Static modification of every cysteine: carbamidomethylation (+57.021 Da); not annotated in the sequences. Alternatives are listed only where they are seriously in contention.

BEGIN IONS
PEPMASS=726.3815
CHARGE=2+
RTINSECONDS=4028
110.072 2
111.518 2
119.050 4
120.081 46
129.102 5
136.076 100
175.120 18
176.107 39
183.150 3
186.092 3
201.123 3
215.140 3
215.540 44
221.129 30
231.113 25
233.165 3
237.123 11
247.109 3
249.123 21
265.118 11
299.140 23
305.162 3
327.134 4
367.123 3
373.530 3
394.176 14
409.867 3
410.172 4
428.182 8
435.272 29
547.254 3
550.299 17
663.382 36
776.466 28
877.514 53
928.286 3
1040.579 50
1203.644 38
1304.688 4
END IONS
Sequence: FTYYTILDIFR
Estimated confidence: moderate
Other possibilities: FTYYTLLDIFR (very weak)
Mass alone cannot separate the I and L versions.
Assignments (top candidate):
175.120 → y1
435.272 → y3
550.299 → y4
663.382 → y5
776.466 → y6
877.514 → y7
1040.579 → y8
1203.644 → y9
1304.688 → y10
249.123 → b2
305.162 → y2-NH3
231.113 → b2-H2O
394.176 → b3-H2O
221.129 → a2
215.140 → TI internal
237.123 → TY-CO internal
247.109 → TY-H2O internal
265.118 → TY internal
299.140 → YY-CO internal
327.134 → YY internal
410.172 → TYY-H2O internal
428.182 → TYY internal
120.081 → immonium F
136.076 → immonium Y

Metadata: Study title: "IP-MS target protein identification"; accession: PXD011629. Sample conditions: material: SDS-PAGE gel band of immunoprecipitate; treatment: immunoprecipitation with monoclonal antibody; extract: antibody pull-down, in-gel digest. Digestion of the proteins employed trypsin. Fragmentation mode: HCD.